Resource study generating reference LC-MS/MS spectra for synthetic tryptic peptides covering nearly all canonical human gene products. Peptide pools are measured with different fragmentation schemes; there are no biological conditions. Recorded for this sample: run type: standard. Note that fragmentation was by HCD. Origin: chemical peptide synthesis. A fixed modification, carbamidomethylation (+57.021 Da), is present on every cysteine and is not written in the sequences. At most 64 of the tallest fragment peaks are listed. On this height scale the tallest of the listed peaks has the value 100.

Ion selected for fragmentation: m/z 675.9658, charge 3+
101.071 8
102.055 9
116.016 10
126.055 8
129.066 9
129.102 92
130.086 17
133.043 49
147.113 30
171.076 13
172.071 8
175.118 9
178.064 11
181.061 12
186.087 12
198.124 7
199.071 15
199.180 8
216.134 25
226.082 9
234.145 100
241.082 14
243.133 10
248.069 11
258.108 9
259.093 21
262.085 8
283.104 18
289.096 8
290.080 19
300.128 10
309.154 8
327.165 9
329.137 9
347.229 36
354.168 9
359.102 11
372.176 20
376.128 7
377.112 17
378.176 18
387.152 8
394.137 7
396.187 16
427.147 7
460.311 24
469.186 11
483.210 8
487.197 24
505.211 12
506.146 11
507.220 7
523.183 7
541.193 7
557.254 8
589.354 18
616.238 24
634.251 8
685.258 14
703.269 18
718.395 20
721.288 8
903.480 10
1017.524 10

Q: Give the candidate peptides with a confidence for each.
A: ESKCESCQNGQEELISK
Match confidence: 0.99

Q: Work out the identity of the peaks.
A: 101.071: Q immonium, 102.055: a1, 129.102: y1-H2O, 130.086: y1-NH3, 133.043: C(cam) immonium, 147.113: y1, 172.071: int. NG, 186.087: int. GQ, 199.071: b2-H2O, 216.134: y2-H2O, 234.145: y2, 241.082: int. EE-H2O, 243.133: int. EL, 248.069: int. SC, 258.108: int. QE, 259.093: int. EE, 262.085: int. CE-CO, 289.096: int. CQ, 290.080: int. CE, 300.128: int. QNG, 327.165: b3-H2O, 347.229: y3, 354.168: int. EEL-H2O, 359.102: int. CES-H2O, 372.176: int. EEL, 376.128: int. SCQ, 377.112: int. CES, 387.152: int. QEE, 460.311: y4, 487.197: b4-H2O, 505.211: b4, 589.354: y5, 616.238: b5-H2O, 634.251: b5, 703.269: b6-H2O, 718.395: y6, 721.288: b6, 903.480: y8, 1017.524: y9

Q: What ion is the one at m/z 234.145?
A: For m/z 234.145, the assignment is y2: the last 2 residues (SK), charge 1+.